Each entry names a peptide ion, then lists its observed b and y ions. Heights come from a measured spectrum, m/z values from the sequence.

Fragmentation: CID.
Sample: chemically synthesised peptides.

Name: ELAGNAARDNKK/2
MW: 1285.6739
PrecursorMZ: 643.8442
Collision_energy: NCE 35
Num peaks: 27
243.134 15 b(2)+
275.208 5 y(2)+
314.171 5 b(3)+
371.193 5 b(4)+
389.251 31 y(3)+
449.723 4 b(9)++
458.752 8 y(8)++
485.235 3 b(5)+
487.262 16 y(9)++
504.278 7 y(4)+
506.744 5 b(10)++
522.781 32 y(10)++
556.273 4 b(6)+
570.791 31 b(11)++
579.323 100 y(11)++
627.310 23 b(7)+
660.379 9 y(5)+
731.416 17 y(6)+
783.411 12 b(8)+
802.453 15 y(7)+
898.438 89 b(9)+
916.496 13 y(8)+
973.517 16 y(9)+
1012.481 20 b(10)+
1044.554 17 y(10)+
1140.576 52 b(11)+
1157.639 8 y(11)+

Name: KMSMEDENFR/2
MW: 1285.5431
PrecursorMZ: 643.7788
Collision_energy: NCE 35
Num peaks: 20
260.143 6 b(2)+
322.187 4 y(2)+
347.175 2 b(3)+
436.230 11 y(3)+
470.695 2 y(7)++
478.215 3 b(4)+
514.211 2 y(8)++
556.723 2 b(9)++
565.273 40 y(4)+
579.731 7 y(9)++
607.258 8 b(5)+
680.300 22 y(5)+
722.285 26 b(6)+
809.342 26 y(6)+
851.327 5 b(7)+
940.383 19 y(7)+
965.370 3 b(8)+
1027.415 100 y(8)+
1112.439 3 b(9)+
1158.455 66 y(9)+

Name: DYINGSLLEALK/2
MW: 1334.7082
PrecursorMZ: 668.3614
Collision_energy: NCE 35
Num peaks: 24
260.197 3 y(2)+
279.098 38 b(2)+
331.234 8 y(3)+
387.242 1 y(7)++
392.182 22 b(3)+
415.753 2 y(8)++
460.277 22 y(4)+
472.774 1 y(9)++
506.225 10 b(4)+
529.316 30 y(10)++
563.246 7 b(5)+
573.361 18 y(5)+
610.848 4 y(11)++
650.278 17 b(6)+
686.445 12 y(6)+
763.362 6 b(7)+
773.477 20 y(7)+
830.498 45 y(8)+
876.446 11 b(8)+
944.541 100 y(9)+
1005.489 8 b(9)+
1057.625 30 y(10)+
1076.526 5 b(10)+
1189.610 16 b(11)+

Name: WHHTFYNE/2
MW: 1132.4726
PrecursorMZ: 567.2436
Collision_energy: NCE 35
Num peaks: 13
262.103 27 y(2)+
324.146 20 b(2)+
425.167 28 y(3)+
436.696 8 b(6)++
461.204 12 b(3)+
474.204 2 y(7)++
493.717 100 b(7)++
673.283 8 y(5)+
709.320 29 b(5)+
810.342 15 y(6)+
872.384 47 b(6)+
947.401 3 y(7)+
986.427 10 b(7)+

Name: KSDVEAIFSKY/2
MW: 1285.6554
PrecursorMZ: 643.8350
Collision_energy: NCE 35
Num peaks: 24
182.081 2 y(1)+
216.134 27 b(2)+
310.176 19 y(2)+
315.658 2 b(6)++
331.161 11 b(3)+
397.208 24 y(3)+
430.230 10 b(4)+
478.758 2 y(8)++
489.251 1 b(9)++
536.271 2 y(9)++
544.277 82 y(4)+
553.298 24 b(10)++
559.272 19 b(5)+
630.309 18 b(6)+
657.361 12 y(5)+
728.398 23 y(6)+
743.393 96 b(7)+
857.440 22 y(7)+
890.462 87 b(8)+
956.509 23 y(8)+
977.494 100 b(9)+
1071.536 18 y(9)+
1105.589 29 b(10)+
1158.568 58 y(10)+

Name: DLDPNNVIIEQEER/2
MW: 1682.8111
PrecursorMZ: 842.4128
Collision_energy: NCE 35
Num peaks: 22
304.162 2 y(2)+
344.145 2 b(3)+
433.204 4 y(3)+
561.263 11 y(4)+
669.284 3 b(6)+
670.844 100 y(11)++
690.305 29 y(5)+
728.357 33 y(12)++
768.352 30 b(7)+
803.389 33 y(6)+
881.436 18 b(8)+
916.473 50 y(7)+
994.520 18 b(9)+
1015.542 8 y(8)+
1123.563 7 b(10)+
1129.585 4 y(9)+
1243.628 1 y(10)+
1251.622 3 b(11)+
1340.680 9 y(11)+
1380.664 1 b(12)+
1455.707 2 y(12)+
1509.707 2 b(13)+

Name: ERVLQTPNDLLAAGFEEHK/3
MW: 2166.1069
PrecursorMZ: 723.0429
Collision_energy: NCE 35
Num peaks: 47
284.172 6 y(2)+
286.151 3 b(2)+
313.685 2 b(5)++
345.166 2 y(5)++
364.208 2 b(6)++
373.677 9 y(6)++
385.219 3 b(3)+
409.196 11 y(7)++
413.214 13 y(3)+
444.714 13 y(8)++
469.756 2 b(8)++
498.303 9 b(4)+
501.256 14 y(9)++
527.270 12 b(9)++
542.257 8 y(4)+
557.798 6 y(10)++
583.812 38 b(10)++
615.312 3 y(11)++
626.362 31 b(5)+
640.354 28 b(11)++
672.333 4 y(12)++
675.872 19 b(12)++
689.325 22 y(5)+
711.391 35 b(13)++
727.410 9 b(6)+
739.902 3 b(14)++
746.347 88 y(6)+
771.383 6 y(14)++
813.436 3 b(15)++
817.384 72 y(7)+
824.462 1 b(7)+
835.413 2 y(15)++
877.957 4 b(16)++
888.421 100 y(8)+
891.955 5 y(16)++
938.505 5 b(8)+
941.489 5 y(17)++
942.479 5 b(17)++
1001.505 43 y(9)+
1011.008 27 b(18)++
1019.539 4 y(18)++
1053.532 16 b(9)+
1114.589 4 y(10)+
1166.616 18 b(10)+
1229.616 1 y(11)+
1279.700 8 b(11)+
1350.738 2 b(12)+

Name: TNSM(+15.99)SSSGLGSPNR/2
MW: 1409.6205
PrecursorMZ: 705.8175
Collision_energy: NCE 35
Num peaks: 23
216.098 3 b(2)+
303.130 3 b(3)+
386.215 73 y(3)+
450.165 5 b(4)+
473.247 44 y(4)+
530.268 100 y(5)+
537.197 5 b(5)+
554.756 3 y(11)++
598.272 48 y(12)++
624.229 5 b(6)+
643.352 16 y(6)+
655.294 6 y(13)++
700.374 23 y(7)+
768.283 2 b(8)+
787.406 33 y(8)+
874.438 28 y(9)+
881.367 25 b(9)+
938.388 9 b(10)+
961.470 42 y(10)+
1025.420 27 b(11)+
1108.505 12 y(11)+
1195.537 20 y(12)+
1236.516 5 b(13)+

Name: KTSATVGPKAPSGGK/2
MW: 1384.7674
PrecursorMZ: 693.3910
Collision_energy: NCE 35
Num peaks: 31
261.156 3 y(3)+
317.182 5 b(3)+
348.188 3 y(4)+
388.219 3 b(4)+
399.727 1 y(9)++
445.241 33 y(5)+
471.274 6 b(10)++
489.267 2 b(5)+
499.785 2 y(11)++
516.278 14 y(6)+
535.304 6 y(12)++
578.820 22 y(13)++
588.335 30 b(6)+
591.828 2 b(13)++
620.338 20 b(14)++
629.344 100 y(14)++
644.373 5 y(7)+
645.357 18 b(7)+
741.425 30 y(8)+
742.409 6 b(8)+
798.447 71 y(9)+
870.504 16 b(9)+
897.515 22 y(10)+
941.541 21 b(10)+
998.563 17 y(11)+
1069.600 7 y(12)+
1125.626 3 b(12)+
1156.632 13 y(13)+
1182.648 2 b(13)+
1239.669 3 b(14)+
1257.680 6 y(14)+

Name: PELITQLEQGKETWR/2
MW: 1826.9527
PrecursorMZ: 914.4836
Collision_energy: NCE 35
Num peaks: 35
340.187 41 b(3)+
361.198 11 y(2)+
453.271 18 b(4)+
462.246 33 y(3)+
517.257 1 y(8)++
554.318 9 b(5)+
573.799 8 y(9)++
591.289 41 y(4)+
619.343 2 b(11)++
637.828 4 y(10)++
682.377 20 b(6)+
683.864 6 b(12)++
688.352 31 y(11)++
719.383 18 y(5)+
734.388 1 b(13)++
744.894 26 y(12)++
776.405 77 y(6)+
795.461 22 b(7)+
801.436 80 y(13)++
827.428 8 b(14)++
865.957 15 y(14)++
904.464 78 y(7)+
924.504 10 b(8)+
1033.506 88 y(8)+
1052.562 15 b(9)+
1109.584 7 b(10)+
1146.590 81 y(9)+
1237.679 15 b(11)+
1274.649 42 y(10)+
1366.721 21 b(12)+
1375.696 100 y(11)+
1467.769 9 b(13)+
1488.781 14 y(12)+
1601.865 4 y(13)+
1653.848 15 b(14)+